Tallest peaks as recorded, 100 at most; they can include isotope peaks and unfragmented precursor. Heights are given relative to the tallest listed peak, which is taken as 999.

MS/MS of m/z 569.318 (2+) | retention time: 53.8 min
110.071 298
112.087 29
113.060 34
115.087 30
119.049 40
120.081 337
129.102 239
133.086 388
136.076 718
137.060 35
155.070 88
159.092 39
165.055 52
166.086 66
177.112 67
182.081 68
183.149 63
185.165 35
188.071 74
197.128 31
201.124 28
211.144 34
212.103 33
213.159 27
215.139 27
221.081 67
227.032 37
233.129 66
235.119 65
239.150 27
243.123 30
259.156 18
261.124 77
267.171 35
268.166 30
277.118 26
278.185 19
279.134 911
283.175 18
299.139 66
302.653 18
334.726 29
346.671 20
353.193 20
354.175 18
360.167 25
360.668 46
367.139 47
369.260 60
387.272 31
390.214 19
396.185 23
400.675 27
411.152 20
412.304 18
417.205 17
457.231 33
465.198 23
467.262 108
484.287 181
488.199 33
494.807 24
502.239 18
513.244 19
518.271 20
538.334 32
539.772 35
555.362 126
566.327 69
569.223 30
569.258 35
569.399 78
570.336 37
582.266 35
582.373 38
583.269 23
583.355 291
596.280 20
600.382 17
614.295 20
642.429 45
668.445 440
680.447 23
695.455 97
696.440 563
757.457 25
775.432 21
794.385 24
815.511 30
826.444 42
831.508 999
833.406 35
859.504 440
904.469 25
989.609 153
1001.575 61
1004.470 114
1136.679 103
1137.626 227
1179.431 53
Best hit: VIRDVIYPY - high
Mods: none; Calculated mass: 1136.6230 Da; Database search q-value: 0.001; Protein: Metalloreductase STEAP4 (STEAP4, Q687X5); Protein's organism: Homo sapiens; Observed mass: 1136.621 Da
Assignments: 182.081 [y1+], 279.134 [y2+], 213.159 [b2+], 369.260 [b3+], 484.287 [b4+], 583.355 [b5+], 696.440 [b6+], 859.504 [b7+], 261.124 [y2-H2O+], 467.262 [b4-NH3+], 566.327 [b5-NH3+], 283.175 [b5-H2O++], 185.165 [a2+], 555.362 [a5+], 668.445 [a6+], 831.508 [a7+], 1137.626 [precursor+], 112.087 [immonium R-NH3], 136.076 [immonium Y]

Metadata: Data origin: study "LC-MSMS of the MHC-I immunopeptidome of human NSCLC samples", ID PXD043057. The sample material stems from Homo sapiens. Recorded for this sample: material: lung tumor tissue; clinical group: non-small cell lung carcinoma; extract: MHC class I immunoprecipitation (W6/32), eluted peptides. Peptides analyzed as is, no protease digest. Recorded on orbitrap.